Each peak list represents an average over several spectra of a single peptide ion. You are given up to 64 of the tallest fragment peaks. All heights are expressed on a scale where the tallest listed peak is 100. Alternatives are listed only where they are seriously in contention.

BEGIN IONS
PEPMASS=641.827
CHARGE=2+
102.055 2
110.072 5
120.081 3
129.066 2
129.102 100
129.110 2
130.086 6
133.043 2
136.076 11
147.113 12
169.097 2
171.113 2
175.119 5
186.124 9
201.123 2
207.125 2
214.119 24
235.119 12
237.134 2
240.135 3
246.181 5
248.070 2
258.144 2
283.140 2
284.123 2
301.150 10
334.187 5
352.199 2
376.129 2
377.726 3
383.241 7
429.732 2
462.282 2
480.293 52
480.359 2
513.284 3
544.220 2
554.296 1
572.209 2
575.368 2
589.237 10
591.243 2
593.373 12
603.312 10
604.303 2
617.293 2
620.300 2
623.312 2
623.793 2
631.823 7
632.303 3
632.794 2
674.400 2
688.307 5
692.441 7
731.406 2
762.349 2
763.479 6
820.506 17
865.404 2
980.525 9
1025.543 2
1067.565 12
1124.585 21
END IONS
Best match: [Carboxymethyl]-VGSC[Carboxymethyl]GAVLPHVK [99%]
Molecular formula: C55H91N15O18S; Calculated monoisotopic mass: 1281.6387 Da; Explained intensity: 52%
Fragment annotation: immonium H (110.072), y1-18 (129.102), a1 (130.086), y1 (147.113), y2 (246.181), b3-18 (284.123), int. PHV (334.187), y3 (383.241), y4-18 (462.282), y4 (480.293), y5 (593.373), y6 (692.441), y7 (763.479), y8 (820.506)

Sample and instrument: The sample derives from Escherichia coli. Ions fragmented via HCD.